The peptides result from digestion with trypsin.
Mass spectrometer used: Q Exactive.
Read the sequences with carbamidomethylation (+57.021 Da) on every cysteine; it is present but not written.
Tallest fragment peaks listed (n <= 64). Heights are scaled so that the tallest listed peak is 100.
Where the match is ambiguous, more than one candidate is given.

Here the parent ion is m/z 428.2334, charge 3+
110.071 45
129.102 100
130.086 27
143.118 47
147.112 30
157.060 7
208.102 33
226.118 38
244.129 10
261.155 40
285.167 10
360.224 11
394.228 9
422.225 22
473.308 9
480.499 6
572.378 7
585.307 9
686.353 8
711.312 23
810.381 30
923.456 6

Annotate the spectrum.
  147.112 y1 +K
  261.155 y2 +N
  360.224 y3 +V
  473.308 y4 +I
  572.378 y5 +V
  285.167 b2 +RQ
  422.225 b3 +H
  711.312 b6 +SSD
  810.381 b7 +V
  129.102 y1-H2O
  130.086 y1-NH3
  244.129 y2-NH3
  394.228 a3
  110.071 Imm-H

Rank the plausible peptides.
RQHSSDVIVNK [99%]

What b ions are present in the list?
b2, b3, b6 and b7.

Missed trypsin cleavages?
Yes: after R1 (1 in all).

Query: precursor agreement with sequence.
Compared with the calculated m/z (428.2336), the error amounts to -0.4 ppm.